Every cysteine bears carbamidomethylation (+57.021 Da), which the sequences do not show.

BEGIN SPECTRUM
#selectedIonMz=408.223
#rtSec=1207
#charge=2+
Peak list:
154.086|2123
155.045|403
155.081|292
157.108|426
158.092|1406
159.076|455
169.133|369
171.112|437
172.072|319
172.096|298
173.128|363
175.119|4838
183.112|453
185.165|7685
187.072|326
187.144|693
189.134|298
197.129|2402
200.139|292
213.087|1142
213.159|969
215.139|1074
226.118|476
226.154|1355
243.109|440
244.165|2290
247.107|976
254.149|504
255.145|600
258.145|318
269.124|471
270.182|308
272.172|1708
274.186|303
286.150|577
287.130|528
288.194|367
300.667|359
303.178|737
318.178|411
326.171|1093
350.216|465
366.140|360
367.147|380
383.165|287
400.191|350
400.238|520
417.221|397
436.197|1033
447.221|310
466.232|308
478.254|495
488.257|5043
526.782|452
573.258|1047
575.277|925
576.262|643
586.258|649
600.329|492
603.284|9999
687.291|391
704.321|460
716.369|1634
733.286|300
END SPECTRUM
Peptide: VIDANQR (0.99)
Chemical formula: C33H58N12O12; Monoisotopic mass: 814.4297 Da; Explained intensity: 53%; From protein: Oxysterol-binding protein-related protein 6 (Osbpl6, Q8BXR9); Residues: 926-932; Organism: Mus musculus; Neutral mass: 814.431 Da; Order not shown by the fragments: none
Peak identities: 157.108 y1-H2O, 158.092 y1-NH3, 159.076 internal DA-CO, 175.119 y1, 185.165 a2, 187.072 internal DA, 213.159 b2, 243.109 internal NQ, 286.150 y2-NH3, 303.178 y2, 400.191 y3-NH3, 417.221 y3, 488.257 y4, 586.258 y5-NH3, 603.284 y5, 716.369 y6

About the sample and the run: Taxonomy: Mus musculus. Digestion enzyme: trypsin. MS2 spectra: HCD, acquired on Q Exactive.